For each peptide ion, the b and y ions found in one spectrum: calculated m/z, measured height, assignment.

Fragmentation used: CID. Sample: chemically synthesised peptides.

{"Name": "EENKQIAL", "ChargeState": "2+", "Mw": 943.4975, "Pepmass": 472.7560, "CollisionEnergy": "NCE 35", "data": {"203.139": [554, "y(2)"], "259.092": [46, "b(2)"], "316.223": [77, "y(3)"], "343.713": [31, "y(6)++"], "371.690": [108, "b(6)++"], "373.135": [15, "b(3)"], "407.209": [1000, "b(7)++"], "444.282": [138, "y(4)"], "572.377": [46, "y(5)"], "629.289": [46, "b(5)"], "686.420": [123, "y(6)"], "742.373": [323, "b(6)"], "813.410": [323, "b(7)"]}}

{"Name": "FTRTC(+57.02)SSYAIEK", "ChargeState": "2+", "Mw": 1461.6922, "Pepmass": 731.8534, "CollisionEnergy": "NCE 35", "data": {"249.123": [23, "b(2)"], "276.155": [184, "y(2)"], "377.171": [23, "b(6)++"], "389.239": [172, "y(3)"], "399.206": [23, "y(7)++"], "405.224": [80, "b(3)"], "460.277": [172, "y(4)"], "502.219": [46, "b(8)++"], "506.272": [46, "b(4)"], "537.737": [149, "b(9)++"], "594.279": [11, "b(10)++"], "607.795": [69, "y(10)++"], "623.340": [92, "y(5)"], "658.801": [149, "b(11)++"], "666.303": [80, "b(5)"], "710.372": [253, "y(6)"], "753.335": [34, "b(6)"], "797.404": [46, "y(7)"], "840.367": [80, "b(7)"], "957.435": [34, "y(8)"], "1003.430": [299, "b(8)"], "1058.482": [115, "y(9)"], "1074.467": [678, "b(9)"], "1187.551": [1000, "b(10)"], "1315.631": [23, "y(11)"], "1316.594": [563, "b(11)"]}}

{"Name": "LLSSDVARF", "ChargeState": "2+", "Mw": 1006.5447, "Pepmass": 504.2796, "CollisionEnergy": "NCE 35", "data": {"166.086": [20, "y(1)"], "227.175": [260, "b(2)"], "314.207": [40, "b(3)"], "322.187": [50, "y(2)"], "391.196": [30, "y(7)++"], "393.224": [90, "y(3)"], "401.239": [10, "b(4)"], "421.740": [150, "b(8)++"], "447.738": [10, "y(8)++"], "492.293": [80, "y(4)"], "516.266": [30, "b(5)"], "607.320": [70, "y(5)"], "615.335": [40, "b(6)"], "686.372": [30, "b(7)"], "694.352": [100, "y(6)"], "781.384": [1000, "y(7)"], "842.473": [70, "b(8)"], "894.468": [30, "y(8)"]}}

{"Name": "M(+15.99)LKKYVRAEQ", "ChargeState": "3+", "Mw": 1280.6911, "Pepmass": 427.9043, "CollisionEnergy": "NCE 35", "data": {"147.076": [95, "y(1)"], "259.162": [12, "b(4)++"], "261.127": [24, "b(2)"], "340.694": [36, "b(5)++"], "347.156": [24, "y(3)"], "383.198": [95, "y(6)++"], "389.222": [60, "b(3)"], "390.228": [83, "b(6)++"], "447.246": [48, "y(7)++"], "468.278": [71, "b(7)++"], "503.257": [214, "y(4)"], "503.797": [48, "b(8)++"], "511.293": [107, "y(8)++"], "517.317": [226, "b(4)"], "567.835": [71, "y(9)++"], "568.318": [1000, "b(9)++"], "602.326": [83, "y(5)"], "765.389": [36, "y(6)"]}}

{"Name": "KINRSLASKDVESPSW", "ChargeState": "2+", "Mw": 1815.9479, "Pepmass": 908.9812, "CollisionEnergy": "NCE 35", "data": {"292.129": [130, "y(2)"], "389.182": [690, "y(3)"], "476.214": [360, "y(4)"], "499.809": [20, "b(9)++"], "512.330": [60, "b(4)"], "557.322": [40, "b(10)++"], "599.362": [60, "b(5)"], "605.257": [30, "y(5)"], "606.857": [100, "b(11)++"], "609.804": [20, "y(11)++"], "653.320": [20, "y(12)++"], "671.378": [300, "b(12)++"], "704.325": [180, "y(6)"], "712.446": [220, "b(6)"], "714.894": [580, "b(13)++"], "731.370": [10, "y(13)++"], "763.420": [270, "b(14)++"], "783.484": [500, "b(7)"], "788.392": [220, "y(14)++"], "806.936": [730, "b(15)++"], "819.352": [70, "y(7)"], "844.934": [210, "y(15)++"], "870.516": [130, "b(8)"], "947.447": [130, "y(8)"], "998.611": [680, "b(9)"], "1034.479": [280, "y(9)"], "1105.516": [160, "y(10)"], "1113.637": [1000, "b(10)"], "1212.706": [450, "b(11)"], "1218.600": [40, "y(11)"], "1305.632": [60, "y(12)"], "1341.749": [810, "b(12)"], "1428.781": [610, "b(13)"], "1461.733": [10, "y(13)"], "1575.776": [30, "y(14)"]}}

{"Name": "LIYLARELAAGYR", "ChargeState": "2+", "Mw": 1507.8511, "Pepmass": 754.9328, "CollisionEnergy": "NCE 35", "data": {"227.175": [132, "b(2)"], "338.182": [79, "y(2)"], "365.734": [26, "b(6)++"], "390.239": [316, "b(3)"], "395.204": [224, "y(3)"], "430.255": [13, "b(7)++"], "466.241": [368, "y(4)"], "468.257": [79, "y(8)++"], "486.797": [105, "b(8)++"], "503.323": [184, "b(4)"], "522.316": [53, "b(9)++"], "537.278": [553, "y(5)"], "560.317": [184, "y(10)++"], "574.360": [79, "b(5)"], "586.345": [26, "b(11)++"], "641.849": [408, "y(11)++"], "650.362": [1000, "y(6)"], "667.877": [66, "b(12)++"], "698.391": [158, "y(12)++"], "730.461": [342, "b(6)"], "779.405": [921, "y(7)"], "859.504": [605, "b(7)"], "935.506": [66, "y(8)"], "972.588": [474, "b(8)"], "1006.543": [79, "y(9)"], "1043.625": [605, "b(9)"], "1114.662": [671, "b(10)"], "1119.627": [26, "y(10)"], "1171.683": [526, "b(11)"], "1282.690": [39, "y(11)"], "1334.747": [697, "b(12)"]}}

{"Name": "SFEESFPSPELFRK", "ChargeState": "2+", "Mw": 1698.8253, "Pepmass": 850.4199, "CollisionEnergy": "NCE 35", "data": {"303.214": [10, "y(2)"], "364.150": [20, "b(3)"], "450.282": [20, "y(3)"], "487.277": [20, "y(8)++"], "493.193": [20, "b(4)"], "560.811": [20, "y(9)++"], "563.366": [80, "y(4)"], "580.225": [50, "b(5)"], "604.327": [30, "y(10)++"], "668.848": [70, "y(11)++"], "692.409": [20, "y(5)"], "727.293": [40, "b(6)"], "733.370": [70, "y(12)++"], "789.462": [140, "y(6)"], "806.904": [30, "y(13)++"], "824.346": [10, "b(7)"], "876.494": [60, "y(7)"], "973.547": [1000, "y(8)"], "1120.615": [170, "y(9)"], "1137.474": [10, "b(10)"], "1207.647": [130, "y(10)"], "1336.690": [30, "y(11)"], "1465.732": [10, "y(12)"], "1553.727": [30, "b(13)"]}}

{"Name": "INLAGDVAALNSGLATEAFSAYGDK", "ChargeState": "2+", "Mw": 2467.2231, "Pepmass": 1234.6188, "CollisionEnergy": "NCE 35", "data": {"412.255": [10, "b(4)"], "482.225": [150, "y(4)"], "553.262": [130, "y(5)"], "584.304": [40, "b(6)"], "640.294": [260, "y(6)"], "665.320": [30, "y(13)++"], "683.372": [70, "b(7)"], "708.836": [10, "y(14)++"], "754.409": [90, "b(8)"], "787.362": [230, "y(7)"], "822.399": [20, "y(16)++"], "825.446": [190, "b(9)"], "858.399": [330, "y(8)"], "893.436": [30, "y(18)++"], "938.531": [210, "b(10)"], "987.442": [240, "y(9)"], "1052.573": [130, "b(11)"], "1064.513": [60, "y(22)++"], "1088.490": [480, "y(10)"], "1121.055": [40, "y(23)++"], "1139.605": [140, "b(12)"], "1159.527": [620, "y(11)"], "1196.627": [50, "b(13)"], "1272.611": [130, "y(12)"], "1309.711": [160, "b(14)"], "1329.632": [470, "y(13)"], "1380.748": [140, "b(15)"], "1416.664": [500, "y(14)"], "1481.796": [60, "b(16)"], "1530.707": [1000, "y(15)"], "1610.838": [90, "b(17)"], "1643.791": [530, "y(16)"], "1681.875": [70, "b(18)"], "1714.828": [560, "y(17)"], "1785.865": [470, "y(18)"], "1828.944": [100, "b(19)"], "1884.934": [100, "y(19)"], "1915.976": [30, "b(20)"], "1987.013": [50, "b(21)"]}}

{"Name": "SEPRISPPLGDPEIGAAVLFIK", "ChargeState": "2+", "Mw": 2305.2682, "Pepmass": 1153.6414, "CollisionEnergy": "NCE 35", "data": {"407.265": [20, "y(3)"], "470.236": [20, "b(4)"], "520.349": [60, "y(4)"], "583.320": [10, "b(5)"], "619.418": [30, "y(5)"], "636.864": [10, "y(12)++"], "665.374": [10, "y(13)++"], "670.352": [70, "b(6)"], "688.346": [10, "b(13)++"], "690.455": [20, "y(6)"], "744.888": [20, "b(14)++"], "761.492": [20, "y(7)"], "767.405": [10, "b(7)"], "770.443": [20, "y(15)++"], "808.918": [30, "b(16)++"], "818.513": [60, "y(8)"], "818.969": [30, "y(16)++"], "844.436": [100, "b(17)++"], "864.457": [10, "b(8)"], "893.970": [130, "b(18)++"], "919.027": [10, "y(18)++"], "931.598": [90, "y(9)"], "950.512": [130, "b(19)++"], "977.541": [40, "b(9)"], "997.078": [30, "y(19)++"], "1024.047": [200, "b(20)++"], "1034.563": [40, "b(10)"], "1045.604": [1000, "y(20)++"], "1060.640": [20, "y(10)"], "1080.589": [150, "b(21)++"], "1110.125": [60, "y(21)++"], "1149.590": [30, "b(11)"], "1157.693": [170, "y(11)"], "1272.720": [20, "y(12)"], "1329.741": [30, "y(13)"], "1375.685": [50, "b(13)"], "1488.769": [50, "b(14)"], "1616.828": [20, "b(16)"], "1636.931": [70, "y(16)"], "1687.865": [40, "b(17)"], "1786.933": [50, "b(18)"], "1837.047": [10, "y(18)"], "1900.017": [50, "b(19)"]}}

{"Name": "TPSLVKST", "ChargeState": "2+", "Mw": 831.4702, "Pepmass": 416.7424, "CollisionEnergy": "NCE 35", "data": {"120.066": [20, "y(1)"], "199.108": [480, "b(2)"], "207.098": [70, "y(2)"], "217.634": [30, "y(4)++"], "274.176": [10, "y(5)++"], "286.140": [50, "b(3)"], "313.697": [10, "b(6)++"], "317.692": [80, "y(6)++"], "335.193": [150, "y(3)"], "357.213": [220, "b(7)++"], "366.219": [1000, "y(7)++"], "399.224": [610, "b(4)"], "434.261": [410, "y(4)"], "498.292": [100, "b(5)"], "547.345": [140, "y(5)"], "626.387": [80, "b(6)"], "634.377": [680, "y(6)"], "713.419": [90, "b(7)"], "731.430": [40, "y(7)"]}}

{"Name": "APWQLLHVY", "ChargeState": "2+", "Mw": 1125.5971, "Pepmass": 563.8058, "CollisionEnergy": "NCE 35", "data": {"169.097": [30, "b(2)"], "182.081": [240, "y(1)"], "281.150": [220, "y(2)"], "355.176": [100, "b(3)"], "418.208": [380, "y(3)"], "423.735": [890, "b(7)++"], "473.269": [1000, "b(8)++"], "479.761": [520, "y(7)++"], "483.235": [310, "b(4)"], "528.287": [960, "y(8)++"], "531.293": [300, "y(4)"], "596.319": [150, "b(5)"], "644.377": [290, "y(5)"], "709.403": [260, "b(6)"], "772.435": [180, "y(6)"], "846.462": [510, "b(7)"], "945.531": [210, "b(8)"], "958.515": [280, "y(7)"], "1055.567": [10, "y(8)"]}}

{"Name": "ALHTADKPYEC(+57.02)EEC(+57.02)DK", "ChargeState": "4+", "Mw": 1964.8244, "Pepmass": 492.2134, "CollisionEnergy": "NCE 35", "data": {"147.113": [10, "y(1)"], "185.128": [20, "b(2)"], "211.589": [20, "y(3)++"], "247.640": [20, "b(5)++"], "262.140": [70, "y(2)"], "276.110": [50, "y(4)++"], "305.153": [30, "b(6)++"], "322.187": [40, "b(3)"], "340.631": [30, "y(5)++"], "369.201": [80, "b(7)++"], "376.189": [210, "b(10)+++"], "417.727": [20, "b(8)++"], "420.647": [450, "y(6)++"], "422.170": [630, "y(3)"], "423.235": [170, "b(4)"], "429.533": [580, "b(11)+++"], "472.547": [610, "b(12)+++"], "485.168": [30, "y(7)++"], "499.259": [100, "b(9)++"], "515.561": [130, "b(13)+++"], "548.889": [20, "y(13)+++"], "551.213": [880, "y(4)"], "563.780": [550, "b(10)++"], "568.905": [20, "b(14)+++"], "594.575": [90, "y(14)+++"], "607.247": [40, "b(15)+++"], "609.299": [80, "b(6)"], "615.226": [40, "y(9)++"], "632.270": [50, "y(15)+++"], "643.795": [1000, "b(11)++"], "679.274": [60, "y(10)++"], "680.256": [360, "y(5)"], "708.317": [580, "b(12)++"], "737.394": [60, "b(7)"], "772.838": [60, "b(13)++"], "822.829": [20, "y(13)++"], "840.286": [60, "y(6)"]}}

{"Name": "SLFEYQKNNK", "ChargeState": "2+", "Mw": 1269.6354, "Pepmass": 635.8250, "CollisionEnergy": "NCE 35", "data": {"201.123": [50, "b(2)"], "261.156": [110, "y(2)"], "348.192": [60, "b(3)"], "375.199": [100, "y(3)"], "397.711": [70, "y(6)++"], "448.729": [10, "b(7)++"], "462.233": [40, "y(7)++"], "477.234": [60, "b(4)"], "503.294": [130, "y(4)"], "505.751": [10, "b(8)++"], "535.767": [1000, "y(8)++"], "562.772": [50, "b(9)++"], "592.309": [130, "y(9)++"], "640.298": [30, "b(5)"], "768.356": [80, "b(6)"], "794.416": [380, "y(6)"], "896.451": [30, "b(7)"], "923.458": [250, "y(7)"], "1010.494": [60, "b(8)"], "1070.526": [210, "y(8)"], "1124.537": [50, "b(9)"]}}